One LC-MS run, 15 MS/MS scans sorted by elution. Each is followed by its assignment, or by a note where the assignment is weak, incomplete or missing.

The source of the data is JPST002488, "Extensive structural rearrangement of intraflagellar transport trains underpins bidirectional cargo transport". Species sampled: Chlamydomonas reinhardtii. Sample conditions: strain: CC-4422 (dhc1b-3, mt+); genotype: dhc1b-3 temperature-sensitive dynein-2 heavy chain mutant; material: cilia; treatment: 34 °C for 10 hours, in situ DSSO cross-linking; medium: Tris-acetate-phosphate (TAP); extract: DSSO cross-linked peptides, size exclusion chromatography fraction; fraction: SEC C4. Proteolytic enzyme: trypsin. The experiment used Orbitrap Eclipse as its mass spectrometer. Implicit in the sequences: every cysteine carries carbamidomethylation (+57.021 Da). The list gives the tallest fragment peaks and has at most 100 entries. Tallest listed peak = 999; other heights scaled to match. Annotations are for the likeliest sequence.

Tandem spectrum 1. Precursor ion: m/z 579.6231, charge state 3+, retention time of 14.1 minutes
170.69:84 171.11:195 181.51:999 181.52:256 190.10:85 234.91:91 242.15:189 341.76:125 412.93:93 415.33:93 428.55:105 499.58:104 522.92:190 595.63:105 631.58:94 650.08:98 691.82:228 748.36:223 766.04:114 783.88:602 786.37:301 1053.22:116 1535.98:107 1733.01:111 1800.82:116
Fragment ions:
  786.37 y7
  691.82 y12^2
  748.36 y13^2 +L
  783.88 y14^2 +A
  522.92 y14^3
  171.11 b2 +AV
  242.15 b3 +A
Shortlist:
1. AVALSEDHKPAQEGER: high, 90%
Elemental formula: C72H117N23O27 | Precursor mass error: -0.8 ppm | Observed mass: 1735.847 Da

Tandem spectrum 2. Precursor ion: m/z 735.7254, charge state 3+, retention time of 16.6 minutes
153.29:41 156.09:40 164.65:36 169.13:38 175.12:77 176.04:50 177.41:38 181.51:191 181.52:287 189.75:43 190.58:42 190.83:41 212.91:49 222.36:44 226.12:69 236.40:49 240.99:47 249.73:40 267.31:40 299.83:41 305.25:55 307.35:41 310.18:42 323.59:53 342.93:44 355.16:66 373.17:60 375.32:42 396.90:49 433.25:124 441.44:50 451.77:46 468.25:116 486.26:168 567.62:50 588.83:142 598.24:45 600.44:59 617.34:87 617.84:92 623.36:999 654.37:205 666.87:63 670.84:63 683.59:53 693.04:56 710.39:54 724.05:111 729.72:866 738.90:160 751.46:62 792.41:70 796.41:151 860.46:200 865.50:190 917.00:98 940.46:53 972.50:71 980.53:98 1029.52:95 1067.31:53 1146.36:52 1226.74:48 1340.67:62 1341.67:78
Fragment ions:
  175.12 y1 +R
  623.36 y5
  751.46 y6 +K
  865.50 y7 +N
  433.25 y7^2
  980.53 y8 +D
  588.83 y10^2 +PV
  617.34 y11^2 +G
  666.87 y12^2 +V
  710.39 y13^2 +S
  738.90 y14^2 +G
  796.41 y15^2 +D
  860.46 y16^2 +K
  917.00 y17^2 +L
  654.37 y18^3 +K
  373.17 b3 +EDK
  486.26 b4 +L
  972.50 b9
  1029.52 b10 +G
  1340.67 b13 +PVD
  670.84 b13^2
  355.16 b3-18
  468.25 b4-18
  729.72 precursor-18^3
  617.84 y11^2 isotope
  1341.67 b13 isotope
Shortlist:
1. EDKLKDGSVGPVDNKPTLHR: very high, 99%
Elemental formula: C94H157N29O32 | Precursor mass error: -0.3 ppm | Observed mass: 2204.154 Da

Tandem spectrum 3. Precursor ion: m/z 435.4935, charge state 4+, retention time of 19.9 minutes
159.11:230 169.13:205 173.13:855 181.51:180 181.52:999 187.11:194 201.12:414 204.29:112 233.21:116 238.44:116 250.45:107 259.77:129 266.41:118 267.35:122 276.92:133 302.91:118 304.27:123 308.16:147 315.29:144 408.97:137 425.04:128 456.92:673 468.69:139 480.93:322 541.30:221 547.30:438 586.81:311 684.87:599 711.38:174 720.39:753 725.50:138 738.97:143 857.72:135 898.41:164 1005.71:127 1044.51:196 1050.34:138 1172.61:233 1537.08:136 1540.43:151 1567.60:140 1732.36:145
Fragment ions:
  1044.51 y9
  1172.61 y10 +K
  586.81 y10^2
  684.87 y12^2 +PV
  456.92 y12^3
  720.39 y13^2 +A
  547.30 y15^3 +SL
  187.11 b2 +VS
  711.38 y13-18^2
  159.11 a2
Shortlist:
1. VSLAPVKGSIDEHMKK: high, 90%
Elemental formula: C76H131N21O23S | Precursor mass error: +0.1 ppm | Observed mass: 1737.945 Da

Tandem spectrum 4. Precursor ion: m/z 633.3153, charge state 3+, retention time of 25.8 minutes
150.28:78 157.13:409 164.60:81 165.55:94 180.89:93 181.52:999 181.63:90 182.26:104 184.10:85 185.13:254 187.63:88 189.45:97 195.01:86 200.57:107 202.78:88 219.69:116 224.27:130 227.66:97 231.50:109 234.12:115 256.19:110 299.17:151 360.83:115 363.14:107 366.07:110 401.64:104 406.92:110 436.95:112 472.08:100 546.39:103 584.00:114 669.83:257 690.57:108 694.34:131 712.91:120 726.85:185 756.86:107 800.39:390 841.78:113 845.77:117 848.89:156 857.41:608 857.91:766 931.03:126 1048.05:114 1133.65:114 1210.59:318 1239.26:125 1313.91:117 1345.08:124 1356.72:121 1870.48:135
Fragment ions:
  1210.59 y11
  669.83 y13^2 +GA
  726.85 y14^2 +N
  800.39 y15^2 +F
  857.41 y16^2 +N
  185.13 b2 +AL
  299.17 b3 +N
  848.89 y16-17^2
  157.13 a2
  857.91 y16^2 isotope
Shortlist:
1. ALNFNGAPGKETTAESYK: high, 90%
Elemental formula: C83H128N22O29 | Precursor mass error: +1.2 ppm | Observed mass: 1896.924 Da

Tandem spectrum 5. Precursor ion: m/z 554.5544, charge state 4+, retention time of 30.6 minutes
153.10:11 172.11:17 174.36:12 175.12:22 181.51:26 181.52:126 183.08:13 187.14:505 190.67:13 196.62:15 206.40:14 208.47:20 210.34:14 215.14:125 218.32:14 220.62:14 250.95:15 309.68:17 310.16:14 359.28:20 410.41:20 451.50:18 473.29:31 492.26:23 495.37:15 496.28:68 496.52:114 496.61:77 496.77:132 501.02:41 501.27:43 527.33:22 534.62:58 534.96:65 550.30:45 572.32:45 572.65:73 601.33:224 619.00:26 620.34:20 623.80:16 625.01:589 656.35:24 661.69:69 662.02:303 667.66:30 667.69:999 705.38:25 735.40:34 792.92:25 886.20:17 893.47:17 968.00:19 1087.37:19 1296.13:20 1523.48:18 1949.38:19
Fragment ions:
  175.12 y1 +R
  527.33 y5
  473.29 y8^2 +VYR
  496.28 y12^3
  534.62 y13^3 +D
  572.32 y14^3 +L
  601.33 y15^3 +S
  625.01 y16^3 +A
  667.69 y17^3 +Q
  501.02 y17^4
  705.38 y18^3 +L
  215.14 b2 +TL
  501.27 b5 +QAS
  735.40 y12-17^2
  792.92 y13-17^2
  187.14 a2
  550.30 precursor-17^4
  496.61 y12^3 isotope
  534.96 y13^3 isotope
  572.65 y14^3 isotope
Shortlist:
1. TLQASLDQQREVYRPIAAR: very high, 99%
Elemental formula: C95H159N31O30 | Precursor mass error: +0.7 ppm | Observed mass: 2214.188 Da

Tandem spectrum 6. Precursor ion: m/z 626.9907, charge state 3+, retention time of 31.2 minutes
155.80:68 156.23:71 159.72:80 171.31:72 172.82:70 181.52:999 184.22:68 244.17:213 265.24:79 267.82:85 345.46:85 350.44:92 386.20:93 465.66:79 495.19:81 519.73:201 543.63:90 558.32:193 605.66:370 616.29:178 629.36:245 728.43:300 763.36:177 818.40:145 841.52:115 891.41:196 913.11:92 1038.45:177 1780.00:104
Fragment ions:
  244.17 y2 +PK
  558.32 y5 +GKE
  629.36 y6 +A
  728.43 y7 +V
  841.52 y8 +I
  616.29 b7
  763.36 b8 +F
  891.41 b9 +Q
  1038.45 b10 +M(ox)
  519.73 b10^2
  818.40 b16^2
  605.66 precursor-64^3
  386.20 internal-AGKE
Shortlist:
1. KGAACGAFQM(ox)IVAGKEPK: high, 90%
Elemental formula: C81H135N23O24S2 | Precursor mass error: +0.6 ppm | Observed mass: 1877.950 Da

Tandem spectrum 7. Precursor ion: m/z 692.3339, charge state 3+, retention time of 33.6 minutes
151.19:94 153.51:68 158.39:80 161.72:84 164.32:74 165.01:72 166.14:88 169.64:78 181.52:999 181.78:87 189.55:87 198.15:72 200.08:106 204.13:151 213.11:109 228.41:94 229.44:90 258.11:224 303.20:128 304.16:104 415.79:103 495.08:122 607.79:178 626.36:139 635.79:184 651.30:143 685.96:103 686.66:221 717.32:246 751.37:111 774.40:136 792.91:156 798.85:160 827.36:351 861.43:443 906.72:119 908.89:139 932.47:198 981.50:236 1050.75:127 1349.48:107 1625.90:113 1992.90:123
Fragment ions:
  304.16 y2 +ER
  774.40 y6
  861.43 y7 +S
  932.47 y8 +A
  626.36 b5
  607.79 b11^2
  651.30 b12^2 +S
  686.66 precursor-17^3
  258.11 internal-DAA
Shortlist:
1. LRQEVDESDAASDELLER: high, 90%
Elemental formula: C84H139N25O36 | Precursor mass error: -0.8 ppm | Observed mass: 2073.980 Da

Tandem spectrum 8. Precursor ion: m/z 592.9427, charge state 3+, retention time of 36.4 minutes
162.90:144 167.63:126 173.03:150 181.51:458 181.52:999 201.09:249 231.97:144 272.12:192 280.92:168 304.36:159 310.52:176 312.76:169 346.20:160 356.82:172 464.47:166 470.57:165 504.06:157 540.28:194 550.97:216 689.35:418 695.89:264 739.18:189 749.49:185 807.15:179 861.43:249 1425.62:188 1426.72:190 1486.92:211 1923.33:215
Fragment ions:
  689.35 y7
  861.43 y9 +TA
  201.09 b2 +AE
  272.12 b3 +A
Shortlist:
1. AEAEVSEAETAAAEAEAK: low, 60%
Observed mass: 1775.806 Da

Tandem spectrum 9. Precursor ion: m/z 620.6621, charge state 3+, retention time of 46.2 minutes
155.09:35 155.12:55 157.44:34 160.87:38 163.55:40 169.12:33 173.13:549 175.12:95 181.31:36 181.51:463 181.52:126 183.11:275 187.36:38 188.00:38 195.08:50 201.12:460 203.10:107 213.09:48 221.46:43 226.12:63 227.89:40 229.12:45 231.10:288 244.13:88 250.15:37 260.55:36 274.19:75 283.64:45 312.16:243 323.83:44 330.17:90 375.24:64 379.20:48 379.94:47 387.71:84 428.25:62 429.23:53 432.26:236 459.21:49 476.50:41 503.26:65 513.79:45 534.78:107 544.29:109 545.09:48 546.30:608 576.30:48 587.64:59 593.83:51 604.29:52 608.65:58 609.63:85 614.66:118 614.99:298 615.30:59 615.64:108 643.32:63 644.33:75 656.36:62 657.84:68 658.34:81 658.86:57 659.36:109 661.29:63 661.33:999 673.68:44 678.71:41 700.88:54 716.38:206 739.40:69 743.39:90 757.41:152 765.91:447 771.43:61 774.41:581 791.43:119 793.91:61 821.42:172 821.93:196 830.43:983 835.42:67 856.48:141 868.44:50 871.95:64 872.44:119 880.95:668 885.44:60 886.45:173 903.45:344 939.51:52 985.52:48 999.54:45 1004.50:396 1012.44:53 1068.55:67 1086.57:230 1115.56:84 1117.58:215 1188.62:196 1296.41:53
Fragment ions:
  175.12 y1 +R
  274.19 y2 +V
  375.24 y3 +T
  432.26 y4 +G
  546.30 y5 +N
  661.33 y6 +D
  774.41 y7 +L
  387.71 y7^2
  903.45 y8 +E
  1004.50 y9 +T
  1117.58 y10 +L
  1188.62 y11 +A
  658.86 y12^2 +K
  716.38 y13^2 +D
  765.91 y14^2 +V
  830.43 y15^2 +E
  880.95 y16^2 +T
  587.64 y16^3
  201.12 b2 +VT
  330.17 b3 +E
  429.23 b4 +V
  743.39 b7 +DKA
  856.48 b8 +L
  1086.57 b10 +TE
  657.84 b12^2 +LD
  643.32 y6-18
  379.20 y7-17^2
  885.44 y8-18
  821.42 y15-18^2
  871.95 y16-18^2
  872.44 y16-17^2
  183.11 b2-18
  312.16 b3-18
  939.51 b9-18
  1068.55 b10-18
  534.78 b10-18^2
  173.13 a2
  614.66 precursor-18^3
  614.99 precursor-17^3
  203.10 internal-TE-28
  213.09 internal-TE-18
  229.12 internal-EV
  231.10 internal-TE
  244.13 internal-DK
  428.25 internal-DKAL
  459.21 internal-TELD
  658.34 b12^2 isotope
  821.93 y15-18^2 isotope
Shortlist:
1. VTEVDKALTELDNGTVR: very high, 99%
Elemental formula: C78H134N22O30 | Precursor mass error: +0.5 ppm | Observed mass: 1858.964 Da

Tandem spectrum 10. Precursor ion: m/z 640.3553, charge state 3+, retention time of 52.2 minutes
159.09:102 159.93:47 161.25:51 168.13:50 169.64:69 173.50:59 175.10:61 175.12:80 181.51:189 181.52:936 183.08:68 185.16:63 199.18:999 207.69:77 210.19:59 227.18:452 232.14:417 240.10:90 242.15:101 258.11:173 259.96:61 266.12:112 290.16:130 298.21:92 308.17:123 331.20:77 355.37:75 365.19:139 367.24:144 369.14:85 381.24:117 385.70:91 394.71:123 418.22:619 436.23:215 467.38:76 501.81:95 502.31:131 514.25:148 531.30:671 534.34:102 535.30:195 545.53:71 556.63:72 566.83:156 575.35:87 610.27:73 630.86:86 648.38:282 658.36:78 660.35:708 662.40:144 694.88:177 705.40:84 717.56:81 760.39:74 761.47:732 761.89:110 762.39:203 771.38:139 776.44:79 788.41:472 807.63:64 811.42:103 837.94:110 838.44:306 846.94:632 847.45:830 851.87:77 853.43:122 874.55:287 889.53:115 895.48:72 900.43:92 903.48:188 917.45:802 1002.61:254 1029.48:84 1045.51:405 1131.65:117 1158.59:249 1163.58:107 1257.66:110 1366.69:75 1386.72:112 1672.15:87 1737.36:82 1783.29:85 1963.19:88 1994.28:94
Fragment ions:
  175.12 y1 +R
  232.14 y2 +G
  418.22 y3 +W
  531.30 y4 +L
  660.35 y5 +E
  788.41 y6 +Q
  394.71 y6^2
  917.45 y7 +E
  1045.51 y8 +Q
  1158.59 y9 +L
  1257.66 y10 +V
  761.89 y12^2 +HQ
  811.42 y13^2 +V
  846.94 y14^2 +A
  903.48 y15^2 +I
  227.18 b2 +II
  298.21 b3 +A
  534.34 b5 +VH
  662.40 b6 +Q
  761.47 b7 +V
  381.24 b7^2
  874.55 b8 +L
  1002.61 b9 +Q
  501.81 b9^2
  1131.65 b10 +E
  694.88 b12^2 +QE
  771.38 y6-17
  385.70 y6-18^2
  514.25 y8-18^2
  837.94 y14-18^2
  838.44 y14-17^2
  199.18 a2
  240.10 internal-QE-18
  242.15 internal-LQ
  258.11 internal-QE
  266.12 internal-HQ
  308.17 internal-AVH
  365.19 internal-VHQ
  436.23 internal-AVHQ
  159.09 imm W
  762.39 y12^2 isotope
  847.45 y14^2 isotope
Shortlist:
1. IIAVHQVLQEQELWGR: very high, 99%
Elemental formula: C87H139N25O24 | Precursor mass error: +0.8 ppm | Observed mass: 1918.044 Da

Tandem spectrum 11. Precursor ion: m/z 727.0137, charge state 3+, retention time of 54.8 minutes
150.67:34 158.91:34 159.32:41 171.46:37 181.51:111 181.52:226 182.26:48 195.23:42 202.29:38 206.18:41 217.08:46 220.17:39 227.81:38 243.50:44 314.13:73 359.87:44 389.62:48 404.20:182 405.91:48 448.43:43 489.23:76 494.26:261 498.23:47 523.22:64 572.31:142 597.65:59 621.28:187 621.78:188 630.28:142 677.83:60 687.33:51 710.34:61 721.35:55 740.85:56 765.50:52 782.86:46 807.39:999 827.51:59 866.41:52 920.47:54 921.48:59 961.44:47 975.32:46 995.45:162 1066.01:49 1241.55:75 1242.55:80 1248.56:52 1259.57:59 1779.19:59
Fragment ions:
  494.26 y4
  710.34 y6 +TD
  807.39 y7 +P
  404.20 y7^2
  920.47 y8 +L
  217.08 b2 +TD
  489.23 b5 +SGK
  866.41 b8 +VMF
  995.45 b9 +E
  498.23 b9^2
  1259.57 b11 +YT
  630.28 b11^2
  1241.55 b11-18
  621.28 b11-18^2
  677.83 b12-18^2
  721.35 precursor-17^3
  314.13 internal-PTD
  621.78 b11-18^2 isotope
  921.48 y8 isotope
  1242.55 b11-18 isotope
Shortlist:
1. TDSGKVMFEYTLPTDPYSK: high, 90%
Elemental formula: C98H147N21O33S | Precursor mass error: +0.1 ppm | Observed mass: 2178.019 Da

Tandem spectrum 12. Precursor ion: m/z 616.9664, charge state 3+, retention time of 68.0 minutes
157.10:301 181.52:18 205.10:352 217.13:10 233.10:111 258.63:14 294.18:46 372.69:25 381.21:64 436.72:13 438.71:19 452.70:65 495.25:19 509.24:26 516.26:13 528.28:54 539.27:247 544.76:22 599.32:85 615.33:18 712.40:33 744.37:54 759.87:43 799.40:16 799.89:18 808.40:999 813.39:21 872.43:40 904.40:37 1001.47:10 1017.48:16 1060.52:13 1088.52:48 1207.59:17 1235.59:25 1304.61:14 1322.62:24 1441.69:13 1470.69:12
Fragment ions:
  294.18 y2 +FK
  381.21 y3 +S
  528.28 y4 +F
  599.32 y5 +A
  712.40 y6 +L
  872.43 y7 +C
  436.72 y7^2
  1001.47 y8 +E
  759.87 y12^2
  808.40 y13^2 +P
  539.27 y13^3
  233.10 b2 +TM
  799.40 y13-18^2
  799.89 y13-17^2
  205.10 a2
  516.26 internal-PFRD
  615.33 internal-PFRDV
  744.37 internal-PFRDVE
Shortlist:
1. TMPFRDVECLAFSFK with an M+1 precursor: high, 90%
Elemental formula: C84H126N20O23S2 | Observed mass: 1847.877 Da (M+1 peak)

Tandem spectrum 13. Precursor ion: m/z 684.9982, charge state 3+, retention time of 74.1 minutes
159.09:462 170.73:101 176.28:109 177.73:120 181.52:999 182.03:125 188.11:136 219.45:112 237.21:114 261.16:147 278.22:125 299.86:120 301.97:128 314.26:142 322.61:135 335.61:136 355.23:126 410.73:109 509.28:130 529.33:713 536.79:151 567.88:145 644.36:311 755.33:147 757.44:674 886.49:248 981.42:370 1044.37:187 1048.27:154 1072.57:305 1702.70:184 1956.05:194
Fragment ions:
  529.33 y5
  644.36 y6 +D
  757.44 y7 +I
  886.49 y8 +E
  1072.57 y9 +W
  536.79 y9^2
  261.16 b2 +IF
  755.33 b6
  981.42 b8 +PE
  159.09 imm W
Shortlist:
1. IFTDYDPEWEIDPATIK: high, 90%
Elemental formula: C96H137N19O31 | Precursor mass error: -0.0 ppm | Observed mass: 2051.973 Da

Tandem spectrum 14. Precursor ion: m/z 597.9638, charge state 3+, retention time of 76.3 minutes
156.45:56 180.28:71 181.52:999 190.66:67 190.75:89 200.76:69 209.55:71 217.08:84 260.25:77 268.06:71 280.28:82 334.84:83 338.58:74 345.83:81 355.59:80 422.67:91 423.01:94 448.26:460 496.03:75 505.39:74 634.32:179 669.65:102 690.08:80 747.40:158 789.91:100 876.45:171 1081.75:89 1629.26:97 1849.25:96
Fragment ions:
  448.26 y4
  634.32 y6 +AD
  747.40 y7 +I
  876.45 y8 +E
  217.08 b2 +TD
Shortlist:
1. TDFDLGPGLEIADPGFK: high, 90%
Elemental formula: C82H122N18O27 | Precursor mass error: -1.7 ppm | Observed mass: 1790.870 Da

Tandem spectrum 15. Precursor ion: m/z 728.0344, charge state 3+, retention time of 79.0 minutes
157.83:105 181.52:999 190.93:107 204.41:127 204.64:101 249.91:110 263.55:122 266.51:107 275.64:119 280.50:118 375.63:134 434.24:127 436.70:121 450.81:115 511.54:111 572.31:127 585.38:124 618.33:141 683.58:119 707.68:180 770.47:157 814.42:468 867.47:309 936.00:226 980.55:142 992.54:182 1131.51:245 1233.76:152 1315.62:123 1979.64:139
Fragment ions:
  814.42 y6
  1131.51 y9 +SDD
  1315.62 y11 +LA
  867.47 b8
  434.24 b8^2
  980.55 b9 +L
  618.33 b12-18^2
Shortlist:
1. GRNPLESLLASDDPQDWLR: low, 60%
Observed mass: 2181.081 Da